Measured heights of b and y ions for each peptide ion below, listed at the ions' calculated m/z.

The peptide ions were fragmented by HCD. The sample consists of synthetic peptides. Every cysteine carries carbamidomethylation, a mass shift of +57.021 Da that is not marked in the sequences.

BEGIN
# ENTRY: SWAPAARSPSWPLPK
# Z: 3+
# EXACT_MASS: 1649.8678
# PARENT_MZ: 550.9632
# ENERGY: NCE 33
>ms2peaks
147.113 <11> "y1"
227.655 <1> "y4++"
244.166 <100> "y2"
274.119 <73> "b2"
345.156 <8> "b3"
357.250 <1> "y3"
454.302 <14> "y4"
462.738 <3> "b9++"
569.822 <3> "y10++"
605.341 <9> "y11++"
640.382 <2> "y5"
653.867 <77> "y12++"
689.385 <67> "y13++"
704.362 <1> "b13++"
782.425 <1> "y14++"
824.466 <1> "y7"
911.499 <1> "y8"
924.469 <11> "b9"
1209.674 <1> "y11"
END

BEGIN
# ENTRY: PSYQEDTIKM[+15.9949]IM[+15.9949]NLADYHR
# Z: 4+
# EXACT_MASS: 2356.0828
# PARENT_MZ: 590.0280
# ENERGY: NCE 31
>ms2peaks
175.119 <24> "y1"
185.092 <9> "b2"
238.124 <4> "y3++"
295.638 <6> "y4++"
312.178 <7> "y2"
331.156 <8> "y5++"
387.698 <6> "y6++"
475.232 <25> "y11+++"
475.241 <25> "y3"
476.214 <7> "b4"
546.609 <2> "y13+++"
605.257 <13> "b5"
605.276 <13> "b10++"
661.305 <100> "y5"
661.818 <12> "b11++"
712.345 <5> "y11++"
720.284 <9> "b6"
735.336 <11> "b12++"
768.887 <2> "y12++"
774.389 <6> "y6"
792.358 <28> "b13++"
819.411 <4> "y13++"
821.331 <5> "b7"
888.432 <9> "y7"
934.415 <5> "b8"
941.445 <2> "y15++"
941.932 <4> "b16++"
1035.468 <3> "y8"
1062.510 <4> "b9"
END

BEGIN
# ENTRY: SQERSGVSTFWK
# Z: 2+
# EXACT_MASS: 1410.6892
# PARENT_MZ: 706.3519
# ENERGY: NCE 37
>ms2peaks
147.113 <80> "y1"
216.098 <22> "b2"
333.192 <93> "y2"
345.140 <4> "b3"
372.685 <6> "b7++"
416.201 <2> "b8++"
480.261 <17> "y3"
501.242 <17> "b4"
534.285 <2> "y9++"
581.308 <5> "y4"
588.274 <3> "b5"
633.299 <8> "b11++"
645.295 <13> "b6"
668.340 <7> "y5"
744.363 <30> "b7"
831.396 <21> "b8"
911.462 <3> "y8"
932.443 <85> "b9"
1067.563 <3> "y9"
1079.512 <100> "b10"
1196.606 <3> "y10"
1265.591 <16> "b11"
END

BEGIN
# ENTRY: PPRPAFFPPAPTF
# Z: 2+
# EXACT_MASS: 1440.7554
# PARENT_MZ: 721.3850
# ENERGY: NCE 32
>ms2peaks
166.086 <3> "y1"
195.113 <4> "b2"
267.134 <25> "y2"
333.690 <1> "b6++"
351.214 <11> "b3"
364.187 <89> "y3"
407.224 <17> "b7++"
435.224 <4> "y4"
448.267 <2> "b4"
455.750 <43> "b8++"
504.277 <15> "b9++"
519.304 <2> "b5"
532.277 <7> "y5"
539.795 <18> "b10++"
588.322 <5> "b11++"
629.329 <52> "y6"
638.846 <4> "b12++"
666.372 <12> "b6"
672.859 <1> "y12++"
776.398 <2> "y7"
813.441 <71> "b7"
910.493 <9> "b8"
1007.546 <2> "b9"
1078.583 <100> "b10"
1091.556 <1> "y10"
1247.657 <1> "y11"
1344.710 <4> "y12"
END

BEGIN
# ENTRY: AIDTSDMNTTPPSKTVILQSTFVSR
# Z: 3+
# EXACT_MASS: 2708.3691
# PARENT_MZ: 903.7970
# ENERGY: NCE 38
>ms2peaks
175.119 <58> "y1"
185.128 <7> "b2"
262.151 <21> "y2"
300.155 <13> "b3"
508.288 <16> "y4"
603.262 <9> "b6"
609.336 <20> "y5"
696.367 <62> "y6"
781.949 <13> "y14++"
824.426 <83> "y7"
937.510 <94> "y8"
1050.594 <100> "y9"
1149.663 <55> "y10"
1250.710 <66> "y11"
1378.805 <9> "y12"
1465.837 <14> "y13"
1562.890 <92> "y14"
END

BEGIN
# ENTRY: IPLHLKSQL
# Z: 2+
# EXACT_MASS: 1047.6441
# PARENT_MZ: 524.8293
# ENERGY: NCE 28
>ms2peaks
132.102 <1> "y1"
211.144 <12> "b2"
260.160 <1> "y2"
324.228 <3> "b3"
347.193 <2> "y3"
363.219 <12> "y6++"
395.253 <1> "b7++"
419.761 <7> "y7++"
459.282 <10> "b8++"
461.287 <7> "b4"
468.287 <100> "y8++"
475.287 <7> "y4"
574.371 <4> "b5"
588.372 <10> "y5"
702.466 <3> "b6"
725.430 <17> "y6"
789.498 <1> "b7"
838.515 <12> "y7"
917.557 <1> "b8"
935.567 <9> "y8"
END

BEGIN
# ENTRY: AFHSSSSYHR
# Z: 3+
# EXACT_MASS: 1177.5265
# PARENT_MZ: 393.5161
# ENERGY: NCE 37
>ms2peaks
156.593 <11> "y2++"
175.119 <100> "y1"
312.178 <66> "y2"
356.172 <13> "b3"
475.241 <32> "y3"
562.273 <28> "y4"
649.305 <14> "y5"
823.369 <11> "y7"
END